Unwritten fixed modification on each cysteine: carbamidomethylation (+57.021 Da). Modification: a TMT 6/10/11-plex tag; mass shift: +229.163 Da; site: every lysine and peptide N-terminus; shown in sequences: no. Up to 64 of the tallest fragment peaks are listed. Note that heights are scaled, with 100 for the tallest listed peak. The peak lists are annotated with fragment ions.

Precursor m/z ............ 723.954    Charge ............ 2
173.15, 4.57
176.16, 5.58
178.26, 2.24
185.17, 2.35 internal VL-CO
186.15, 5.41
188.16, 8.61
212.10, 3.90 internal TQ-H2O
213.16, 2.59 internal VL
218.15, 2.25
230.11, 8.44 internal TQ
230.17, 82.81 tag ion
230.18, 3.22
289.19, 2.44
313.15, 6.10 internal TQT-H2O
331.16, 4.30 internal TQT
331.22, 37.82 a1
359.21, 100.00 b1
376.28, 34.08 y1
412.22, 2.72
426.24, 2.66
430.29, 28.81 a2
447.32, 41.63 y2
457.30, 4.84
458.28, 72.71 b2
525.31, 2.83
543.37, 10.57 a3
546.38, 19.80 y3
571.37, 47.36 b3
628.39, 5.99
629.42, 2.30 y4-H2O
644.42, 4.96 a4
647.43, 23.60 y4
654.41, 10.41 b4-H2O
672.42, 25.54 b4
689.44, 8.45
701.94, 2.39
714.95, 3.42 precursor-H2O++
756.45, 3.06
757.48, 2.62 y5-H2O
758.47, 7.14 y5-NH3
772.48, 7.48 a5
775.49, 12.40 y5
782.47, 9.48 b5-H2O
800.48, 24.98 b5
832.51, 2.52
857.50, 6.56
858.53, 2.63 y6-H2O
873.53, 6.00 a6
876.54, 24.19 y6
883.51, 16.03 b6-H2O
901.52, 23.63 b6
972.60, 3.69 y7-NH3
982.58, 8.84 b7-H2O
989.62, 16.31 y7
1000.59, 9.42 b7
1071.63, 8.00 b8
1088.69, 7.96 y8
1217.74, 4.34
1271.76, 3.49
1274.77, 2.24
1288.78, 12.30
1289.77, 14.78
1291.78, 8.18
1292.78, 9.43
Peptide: EVLTQTVAK (99%)
Modifications: only the fixed ones
Bond coverage: 8 of 8
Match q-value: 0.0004
Order not fixed by the main ion series: none

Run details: The sample was taken from Desulfitobacterium hafniense DCB-2. Experimental condition: strain: DCB-2; material: cells; extract: OFF-Gel peptide fraction; fraction: 06. enzyme=trypsin. Peptides were fragmented with HCD and the spectra were recorded on Orbitrap Fusion Lumos.